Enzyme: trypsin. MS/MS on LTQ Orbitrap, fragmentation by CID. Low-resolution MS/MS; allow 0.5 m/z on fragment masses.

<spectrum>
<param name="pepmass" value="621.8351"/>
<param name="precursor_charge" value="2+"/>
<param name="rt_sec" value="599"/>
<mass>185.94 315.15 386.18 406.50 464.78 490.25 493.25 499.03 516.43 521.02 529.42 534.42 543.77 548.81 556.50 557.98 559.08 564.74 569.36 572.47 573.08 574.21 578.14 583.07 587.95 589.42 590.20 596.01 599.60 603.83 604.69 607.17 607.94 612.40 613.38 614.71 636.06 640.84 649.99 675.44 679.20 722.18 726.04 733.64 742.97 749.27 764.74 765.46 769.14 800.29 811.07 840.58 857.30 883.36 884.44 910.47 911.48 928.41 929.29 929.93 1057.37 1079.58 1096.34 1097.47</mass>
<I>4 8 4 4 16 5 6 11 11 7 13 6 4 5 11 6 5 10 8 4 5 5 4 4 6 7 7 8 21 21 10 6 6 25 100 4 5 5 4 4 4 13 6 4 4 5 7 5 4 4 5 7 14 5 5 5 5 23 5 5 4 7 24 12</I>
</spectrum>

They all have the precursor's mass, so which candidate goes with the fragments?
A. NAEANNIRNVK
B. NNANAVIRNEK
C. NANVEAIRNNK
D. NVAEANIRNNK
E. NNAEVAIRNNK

A fits best. How many b and y ions match? 16 for A, 3 for B, 7 for C, 4 for D and 4 for E.

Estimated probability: 99%
Fragment annotation: 185.94 (b(2)+), 315.15 (b(3)+ or y(5)++), 386.18 (b(4)+), 464.78 (y(8)++), 499.03 (b(9)++ or y(4)-NH3+), 516.43 (y(4)+), 529.42 (y(9)++), 564.74 (y(10)++), 857.30 (y(7)+), 883.36 (b(8)+), 911.48 (y(8)-NH3+), 928.41 (y(8)+), 929.29 (y(8)+ iso1), 1057.37 (y(9)+), 1096.34 (b(10)+), 1097.47 (b(10)+ iso1)